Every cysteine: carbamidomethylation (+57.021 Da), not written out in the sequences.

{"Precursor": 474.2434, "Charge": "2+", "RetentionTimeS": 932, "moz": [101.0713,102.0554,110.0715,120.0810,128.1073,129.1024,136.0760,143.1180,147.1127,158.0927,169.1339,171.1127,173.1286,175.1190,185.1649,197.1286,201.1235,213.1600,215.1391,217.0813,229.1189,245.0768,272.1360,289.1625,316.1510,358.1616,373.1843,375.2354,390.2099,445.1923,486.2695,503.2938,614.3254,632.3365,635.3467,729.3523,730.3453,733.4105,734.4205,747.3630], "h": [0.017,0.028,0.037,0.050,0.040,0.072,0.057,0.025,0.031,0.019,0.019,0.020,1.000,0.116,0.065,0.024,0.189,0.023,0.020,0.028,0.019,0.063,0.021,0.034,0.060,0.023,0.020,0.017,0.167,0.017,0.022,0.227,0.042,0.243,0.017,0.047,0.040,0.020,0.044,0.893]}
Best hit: SLDELTNR [near certain, 99%]
Calculated mass: 946.4720 Da
Precursor error: +0.3 ppm
Intensity explained: 85%
Backbone bonds with an ion: 6 of 7
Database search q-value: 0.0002
Species: Vibrio cholerae
Precursor neutral mass: 946.472 Da
Order not fixed by the main ion series: S1-L2
Explained peaks:
a2 173.1286
y6 747.3630
y5 632.3365
y4 503.2938
b2 201.1235
y3 390.2099
y1 175.1190
int. DE 245.0768
b3 316.1510
y6-H2O 729.3523
y5-H2O 614.3254
y2 289.1625
immonium E 102.0554
int. DE-CO 217.0813
int. LT-H2O 197.1286
int. LDE 358.1616
y4-NH3 486.2695
y2-NH3 272.1360
int. LT 215.1391
y3-NH3 373.1843
int. LD 229.1189
y1-NH3 158.0927
b4 445.1923

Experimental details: The material is from Vibrio cholerae O1 biovar El Tor str. N16961. Conditions of this sample: strain: N16961; material: membrane fraction; fraction: gel band 10. Digest: trypsin. Spectra from Orbitrap Fusion Lumos.